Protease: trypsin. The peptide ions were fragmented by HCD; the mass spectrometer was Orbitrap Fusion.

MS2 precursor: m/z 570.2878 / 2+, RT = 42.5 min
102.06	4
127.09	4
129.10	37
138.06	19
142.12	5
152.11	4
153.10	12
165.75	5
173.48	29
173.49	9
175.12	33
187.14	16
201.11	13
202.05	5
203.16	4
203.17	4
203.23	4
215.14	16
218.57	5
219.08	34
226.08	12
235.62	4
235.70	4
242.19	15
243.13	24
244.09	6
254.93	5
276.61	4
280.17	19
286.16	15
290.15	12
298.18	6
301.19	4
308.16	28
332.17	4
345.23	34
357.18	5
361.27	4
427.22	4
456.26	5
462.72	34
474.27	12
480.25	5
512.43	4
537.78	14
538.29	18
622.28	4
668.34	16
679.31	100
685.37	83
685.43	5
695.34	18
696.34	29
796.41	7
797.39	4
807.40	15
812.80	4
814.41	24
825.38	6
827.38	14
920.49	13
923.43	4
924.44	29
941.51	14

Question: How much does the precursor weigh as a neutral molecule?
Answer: In daltons, 1138.561, from (m/z − 1.00728) × 2.

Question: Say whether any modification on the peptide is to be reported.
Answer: Yes: cyclisation to pyroglutamate on the N-terminus.

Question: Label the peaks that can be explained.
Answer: Imm-E (102.06), y1 (175.12), y5^2 (286.16), a3 (298.18), b3-18 (308.16), y3 (345.23), int(LEN) (357.18), y4-18 (456.26), y4 (474.27), y6-17 (668.34), y6 (685.37), y7-18 (796.41), y7-17 (797.39), y7 (814.41)

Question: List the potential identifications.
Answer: (-17.03)-QTLENPEGIR
Chance of being right: 0.99

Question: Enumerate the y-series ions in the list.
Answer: y1, y3, y4, y5, y6 and y7.